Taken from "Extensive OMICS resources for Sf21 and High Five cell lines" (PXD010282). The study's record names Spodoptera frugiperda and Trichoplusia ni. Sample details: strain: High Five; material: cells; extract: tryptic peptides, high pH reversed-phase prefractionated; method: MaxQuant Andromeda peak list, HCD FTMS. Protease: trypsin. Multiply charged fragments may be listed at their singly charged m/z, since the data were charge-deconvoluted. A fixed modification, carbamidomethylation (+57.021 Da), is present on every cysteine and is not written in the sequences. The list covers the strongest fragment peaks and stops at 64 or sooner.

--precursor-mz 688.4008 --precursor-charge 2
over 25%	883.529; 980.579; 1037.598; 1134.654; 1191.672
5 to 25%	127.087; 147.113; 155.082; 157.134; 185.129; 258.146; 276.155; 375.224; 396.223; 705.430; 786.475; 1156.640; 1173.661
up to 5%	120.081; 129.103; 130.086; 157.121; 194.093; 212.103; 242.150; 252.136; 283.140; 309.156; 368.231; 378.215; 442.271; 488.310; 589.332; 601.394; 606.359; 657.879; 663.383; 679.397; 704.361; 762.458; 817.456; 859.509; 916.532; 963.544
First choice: ALGPGPPGQLLVEK - 99%
Molecular formula: C63H106N16O18; Theoretical neutral mass: 1374.7871 Da; Precursor mass error: -0.0 ppm; Bonds covered: 11 of 13; From protein: Sentrin-specific protease 1-like (LOC113493062, A0A7E5VED1); Organism: Trichoplusia ni; Residues whose order the peaks leave open: A1-L2, G8-Q9
Fragment annotation:
| m/z | ion |
|---|---|
| 147.11 | y1 |
| 276.16 | y2 |
| 375.22 | y3 |
| 488.31 | y4 |
| 601.39 | y5 |
| 786.48 | y7 |
| 883.53 | y8 |
| 442.27 | y8^2+ |
| 980.58 | y9 |
| 1037.60 | y10 |
| 1134.65 | y11 |
| 1191.67 | y12 |
| 185.13 | b2 |
| 242.15 | b3 |
| 396.22 | b5 |
| 129.10 | y1-H2O |
| 130.09 | y1-NH3 |
| 258.15 | y2-H2O |
| 963.54 | y9-NH3 |
| 1173.66 | y12-H2O |
| 378.22 | b5-H2O |
| 157.13 | a2 |
| 368.23 | a5 |
| 679.40 | prec-H2O^2+ |
| 127.09 | int GP-CO |
| 155.08 | int GP |
| 212.10 | int GPG |
| 252.14 | int PGP |
| 283.14 | int PGQ |
| 309.16 | int GPGP |
| 606.36 | int PPGQLL |